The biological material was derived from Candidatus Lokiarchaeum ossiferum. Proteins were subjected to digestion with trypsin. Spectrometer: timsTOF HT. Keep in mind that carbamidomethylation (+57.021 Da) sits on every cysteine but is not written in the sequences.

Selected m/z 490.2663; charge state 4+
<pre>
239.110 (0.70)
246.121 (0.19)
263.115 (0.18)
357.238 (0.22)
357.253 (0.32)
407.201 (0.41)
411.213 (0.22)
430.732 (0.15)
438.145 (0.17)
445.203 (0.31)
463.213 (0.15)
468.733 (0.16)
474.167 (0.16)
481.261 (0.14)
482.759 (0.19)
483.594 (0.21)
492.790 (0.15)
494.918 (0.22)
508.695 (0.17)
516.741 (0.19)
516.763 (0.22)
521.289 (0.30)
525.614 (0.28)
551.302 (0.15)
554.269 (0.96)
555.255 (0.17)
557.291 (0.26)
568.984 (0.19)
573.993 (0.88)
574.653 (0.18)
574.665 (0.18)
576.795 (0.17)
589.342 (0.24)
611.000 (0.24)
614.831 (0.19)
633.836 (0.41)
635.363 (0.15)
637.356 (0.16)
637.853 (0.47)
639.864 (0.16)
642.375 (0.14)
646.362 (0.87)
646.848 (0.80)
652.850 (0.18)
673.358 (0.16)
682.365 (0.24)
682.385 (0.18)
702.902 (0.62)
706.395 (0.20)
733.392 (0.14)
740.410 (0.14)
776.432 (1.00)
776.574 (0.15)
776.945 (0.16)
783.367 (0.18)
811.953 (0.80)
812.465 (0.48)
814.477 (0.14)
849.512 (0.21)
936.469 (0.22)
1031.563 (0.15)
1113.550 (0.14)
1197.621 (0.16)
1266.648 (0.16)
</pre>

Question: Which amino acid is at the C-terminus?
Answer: Residue: lysine (K).

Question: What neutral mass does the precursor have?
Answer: Multiplying (m/z − 1.00728) by 4 gives a neutral mass of 1957.036 Da.

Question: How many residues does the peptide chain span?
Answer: The peptide has 17 residues.

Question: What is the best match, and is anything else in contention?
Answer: THPAFINGDRIELHPLK - secure

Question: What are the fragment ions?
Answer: 357.253 (y3) | 849.512 (y7) | 589.342 (y10^2) | 646.362 (y11^2) | 702.902 (y12^2) | 776.432 (y13^2) | 811.953 (y14^2) | 573.993 (y15^3) | 239.110 (b2) | 407.201 (b4) | 554.269 (b5) | 637.356 (y11-H2O^2) | 637.853 (y11-NH3^2)

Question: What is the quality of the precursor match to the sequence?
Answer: Calculated m/z 490.2706 implies an error of -8.8 ppm.

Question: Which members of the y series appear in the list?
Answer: y3, y7, y10, y11, y12, y13, y14 and y15.

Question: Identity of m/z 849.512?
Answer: Peak m/z 849.512 -> y7: the last 7 residues (IELHPLK), charge 1+.